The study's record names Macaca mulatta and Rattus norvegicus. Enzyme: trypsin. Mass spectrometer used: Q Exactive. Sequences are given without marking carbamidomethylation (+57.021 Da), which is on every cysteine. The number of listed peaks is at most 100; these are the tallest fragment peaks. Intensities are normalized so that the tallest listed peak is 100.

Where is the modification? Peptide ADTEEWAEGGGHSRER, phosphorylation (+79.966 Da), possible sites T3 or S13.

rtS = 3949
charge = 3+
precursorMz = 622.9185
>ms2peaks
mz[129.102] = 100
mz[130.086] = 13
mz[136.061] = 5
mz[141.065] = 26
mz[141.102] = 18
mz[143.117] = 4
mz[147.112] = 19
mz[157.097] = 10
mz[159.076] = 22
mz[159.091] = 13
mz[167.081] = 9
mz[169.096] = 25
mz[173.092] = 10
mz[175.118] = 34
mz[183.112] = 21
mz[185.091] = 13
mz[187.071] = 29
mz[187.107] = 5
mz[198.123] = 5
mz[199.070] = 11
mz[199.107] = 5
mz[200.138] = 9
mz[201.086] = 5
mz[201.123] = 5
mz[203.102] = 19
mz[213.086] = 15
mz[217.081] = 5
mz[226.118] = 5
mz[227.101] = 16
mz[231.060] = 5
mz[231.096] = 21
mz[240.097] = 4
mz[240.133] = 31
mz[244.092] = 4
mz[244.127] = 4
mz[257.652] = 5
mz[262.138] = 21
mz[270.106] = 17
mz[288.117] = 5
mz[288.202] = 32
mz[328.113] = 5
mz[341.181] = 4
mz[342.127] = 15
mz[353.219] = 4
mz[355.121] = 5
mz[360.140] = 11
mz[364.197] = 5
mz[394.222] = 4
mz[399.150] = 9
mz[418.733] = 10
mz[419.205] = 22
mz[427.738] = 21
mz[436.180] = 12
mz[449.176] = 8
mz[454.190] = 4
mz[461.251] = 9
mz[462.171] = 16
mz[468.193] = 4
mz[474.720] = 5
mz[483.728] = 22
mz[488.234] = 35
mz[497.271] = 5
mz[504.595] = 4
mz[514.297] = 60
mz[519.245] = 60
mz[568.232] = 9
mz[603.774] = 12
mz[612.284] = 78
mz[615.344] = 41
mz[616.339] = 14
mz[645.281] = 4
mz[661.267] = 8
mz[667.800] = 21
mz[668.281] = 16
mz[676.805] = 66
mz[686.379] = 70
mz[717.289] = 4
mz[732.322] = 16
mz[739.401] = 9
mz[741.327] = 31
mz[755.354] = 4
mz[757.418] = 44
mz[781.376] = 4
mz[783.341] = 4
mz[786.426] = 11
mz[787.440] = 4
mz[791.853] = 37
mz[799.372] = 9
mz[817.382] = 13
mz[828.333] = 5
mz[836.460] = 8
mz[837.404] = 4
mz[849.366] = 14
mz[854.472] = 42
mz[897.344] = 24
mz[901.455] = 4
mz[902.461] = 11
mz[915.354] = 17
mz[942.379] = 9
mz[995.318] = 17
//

The location is S13: ADTEEWAEGGGHS[+79.9663]RER. Looking at b3 at 288.117, y10^2+ at 568.232 and y11^2+ at 661.267, the match is with S13, not with T3.

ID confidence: 99%
Explained peaks:
m/z 159.076: a2
m/z 159.091: imm W
m/z 175.118: y1
m/z 187.071: b2
m/z 244.092: internal-EGG
m/z 270.106: b3-H2O
m/z 288.117: b3
m/z 342.127: internal-TEE-H2O
m/z 360.140: internal-TEE
m/z 399.150: b4-H2O
m/z 419.205: y8-H3PO4^2+
m/z 468.193: y8^2+
m/z 483.728: y9-H3PO4^2+
m/z 519.245: y10-H3PO4^2+
m/z 568.232: y10^2+
m/z 612.284: y11-H3PO4^2+
m/z 661.267: y11^2+
m/z 676.805: y12-H3PO4^2+
m/z 741.327: y13-H3PO4^2+
m/z 791.853: y14-H3PO4^2+
m/z 837.404: y8-H3PO4
m/z 849.366: y15-H3PO4^2+